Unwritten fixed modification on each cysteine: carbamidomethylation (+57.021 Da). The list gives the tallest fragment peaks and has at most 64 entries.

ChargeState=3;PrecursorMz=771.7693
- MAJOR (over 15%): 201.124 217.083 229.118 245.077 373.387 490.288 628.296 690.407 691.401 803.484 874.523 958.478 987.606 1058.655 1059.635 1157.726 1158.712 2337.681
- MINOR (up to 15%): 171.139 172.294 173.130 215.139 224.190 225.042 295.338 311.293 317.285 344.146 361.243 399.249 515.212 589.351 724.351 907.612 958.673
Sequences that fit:
#1 DEVGNIITQSVVALAITVELTK (prob. 99%)
Modifications: none
Elemental formula: C102H177N25O35
Calculated mass: 2312.2839 Da
Bonds covered: 13 of 21
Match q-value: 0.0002
Residues whose order the peaks leave open: D1-E2, G4-N5, I7-V11, L20-K22
Ion assignments:
int(TV-CO)	173.13
int(TV)	201.12
int(IT)	215.14
a2	217.08
int(EV)	229.12
b2	245.08
b3	344.15
y3	361.24
y4	490.29
b5	515.21
y5	589.35
b6	628.30
y6	690.41
b7-NH3	724.35
y7	803.48
y8	874.52
y9	987.61
y10	1058.66
y11	1157.73

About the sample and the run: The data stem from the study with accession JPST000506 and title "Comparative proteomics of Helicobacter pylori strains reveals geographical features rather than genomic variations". Experimental condition: organism: Helicobacter pylori. The protease here was trypsin.